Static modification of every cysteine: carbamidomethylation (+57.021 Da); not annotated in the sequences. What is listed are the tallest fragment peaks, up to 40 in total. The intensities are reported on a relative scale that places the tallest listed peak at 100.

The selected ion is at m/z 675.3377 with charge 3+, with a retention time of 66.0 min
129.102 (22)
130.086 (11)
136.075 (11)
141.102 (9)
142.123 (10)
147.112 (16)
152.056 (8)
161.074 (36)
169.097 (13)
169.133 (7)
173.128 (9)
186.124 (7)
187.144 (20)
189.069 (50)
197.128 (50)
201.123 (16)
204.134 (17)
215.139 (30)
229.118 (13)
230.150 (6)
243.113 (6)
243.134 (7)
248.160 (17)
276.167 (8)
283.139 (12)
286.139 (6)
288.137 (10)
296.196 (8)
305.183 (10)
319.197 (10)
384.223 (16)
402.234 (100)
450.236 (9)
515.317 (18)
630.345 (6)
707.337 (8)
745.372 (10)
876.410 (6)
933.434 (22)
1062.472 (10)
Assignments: y(1) +K = 147.112 | y(2) +T = 248.160 | y(3) +A = 319.197 | y(4) +M = 450.236 | y(6) +QE = 707.337 | b(2) +IT = 215.139 | y(1)-18 = 129.102 | y(1)-17 = 130.086 | y(2)-18 = 230.150 | b(2)-18 = 197.128 | b(3)-18 = 296.196 | a(2) = 187.144 | PAN internal = 283.139 | immonium Y = 136.075
Best hit: ITVPANSEKDYVQEMATK (prob. 90%)
Molecular formula: C87H142N22O31S; Precursor error: -1.0 ppm; Bond coverage: 6 of 17; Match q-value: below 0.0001; Protein match: Leucine--tRNA ligase (leuS, B4EV14); Taxon: Proteus mirabilis; Neutral mass: 2022.991 Da
Looks chimeric with: GMVEGMDDLPTGK (2+, m/z 675.31): b(2) = 189.069 | y(2) = 204.134 | b(3) = 288.137 | y(3) = 305.183 | y(4) = 402.234 | y(5) = 515.317 | y(6) = 630.345 | y(7) = 745.372 | y(8) = 876.410 | y(9) = 933.434 | y(10) = 1062.472

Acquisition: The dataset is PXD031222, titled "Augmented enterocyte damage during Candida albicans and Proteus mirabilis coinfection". Species listed for the study: Candida albicans and Proteus mirabilis HI4320. The sample: strain: HI4320; medium: KBM cell culture medium; treatment: none (unconditioned medium); time: 5 h. The protease here was trypsin. Recorded on Q Exactive HF.